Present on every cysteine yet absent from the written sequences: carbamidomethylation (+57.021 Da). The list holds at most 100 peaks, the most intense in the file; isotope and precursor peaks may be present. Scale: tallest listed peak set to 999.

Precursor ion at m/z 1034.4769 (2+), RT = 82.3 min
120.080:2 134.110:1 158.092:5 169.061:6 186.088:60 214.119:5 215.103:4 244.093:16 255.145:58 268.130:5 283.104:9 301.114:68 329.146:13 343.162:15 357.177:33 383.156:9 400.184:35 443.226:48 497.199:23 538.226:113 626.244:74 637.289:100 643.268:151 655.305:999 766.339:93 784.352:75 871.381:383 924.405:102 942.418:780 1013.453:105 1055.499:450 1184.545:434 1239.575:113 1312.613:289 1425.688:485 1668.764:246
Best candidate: NADVNELQEIASEPDSTHV (0.99)
Mods: none
Precursor error: -0.0 ppm
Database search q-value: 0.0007
Species: Homo sapiens
Cleavage: one end was not made by the enzyme
Assigned peaks:
158.092  a2+
169.061  b2-NH3+
186.088  b2+
214.119  internal VN
215.103  internal DV
244.093  internal NE
255.145  y2+
283.104  b3-H2O+
301.114  b3+
329.146  internal DVN
343.162  internal VNE
357.177  internal NEL
383.156  b4-NH3+
400.184  b4+
443.226  y4+
497.199  b5-NH3+
538.226  internal PDSTH
626.244  b6-NH3+
637.289  y6-H2O+
643.268  b6+
655.305  y6+
766.339  y7-H2O+
784.352  y7+
871.381  y8+
924.405  y9-H2O+
942.418  y9+
1013.453  b9+
1055.499  y10+
1184.545  y11+
1312.613  y12+
1425.688  y13+
1668.764  y15+

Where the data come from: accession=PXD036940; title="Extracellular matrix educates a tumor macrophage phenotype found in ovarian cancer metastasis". In terms of species, the sample is from Homo sapiens. The sample: clinical group: ovarian cancer metastasis; extract: ECM enrichment, urea solubilization, trypsin digest. Proteins were cut into peptides with trypsin. What were the spectra measured on? Q Exactive.